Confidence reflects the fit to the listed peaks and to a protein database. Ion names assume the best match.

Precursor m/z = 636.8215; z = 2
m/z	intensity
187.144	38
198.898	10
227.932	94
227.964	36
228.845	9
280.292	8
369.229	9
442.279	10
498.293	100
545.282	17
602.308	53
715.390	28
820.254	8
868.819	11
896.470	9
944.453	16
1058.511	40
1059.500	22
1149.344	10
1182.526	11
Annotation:
545.28: y4
602.31: y5 +G
715.39: y6 +L
944.45: y8 +ND
1058.51: y9 +N
187.14: a2
Top candidate: TLNNDLGPSWR
Chance of being right: 99%
Theoretical neutral mass: 1271.6258 Da
Precursor error: +2.0 ppm
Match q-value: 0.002
Order taken from the database: T1-L2, N4-D5, P8-R11

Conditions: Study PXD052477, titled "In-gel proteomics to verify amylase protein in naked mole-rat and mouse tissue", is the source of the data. Species in the dataset: Mus musculus and Heterocephalus glaber. Experimental condition: extract: in-gel tryptic digest. Protease used: trypsin. Spectra were acquired by HCD fragmentation; the instrument was Orbitrap Exploris 480.